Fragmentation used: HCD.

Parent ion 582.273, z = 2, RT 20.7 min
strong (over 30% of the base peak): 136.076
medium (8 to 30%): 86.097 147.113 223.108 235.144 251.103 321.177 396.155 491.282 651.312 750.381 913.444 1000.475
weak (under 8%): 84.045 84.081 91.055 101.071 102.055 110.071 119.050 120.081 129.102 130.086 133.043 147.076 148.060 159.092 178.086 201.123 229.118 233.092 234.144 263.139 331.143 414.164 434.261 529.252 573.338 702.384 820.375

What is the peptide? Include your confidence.
YSYVC[+57.0215]GISSK, probability 0.99

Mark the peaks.
136.076 is imm(Y) | 651.312 is y6 | 223.108 is a2 | 750.381 is y7 | 913.444 is y8 | 86.097 is imm(L/I) | 251.103 is b2 | 1000.475 is y9 | 321.177 is y3 | 491.282 is y5 | 235.144 is YV-28 internal | 396.155 is b3-18 | 147.113 is y1 | 201.123 is IS internal | 129.102 is y1-18 | 331.143 is C[+57.0215]GI internal | 130.086 is y1-17 | 234.144 is y2 | 84.081 is imm(K-17) | 263.139 is YV internal | 233.092 is b2-18 | 414.164 is b3 | 133.043 is imm(C(cam)) | 434.261 is y4

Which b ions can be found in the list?
b2 and b3.

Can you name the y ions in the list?
y1, y2, y3, y4, y5, y6, y7, y8 and y9.

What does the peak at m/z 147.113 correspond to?
At m/z 147.113: y1, corresponding to the last residue (K), charge 1+.

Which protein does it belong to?
GMP synthase [glutamine-hydrolyzing] (GMPS, P49915), residues 526 to 535.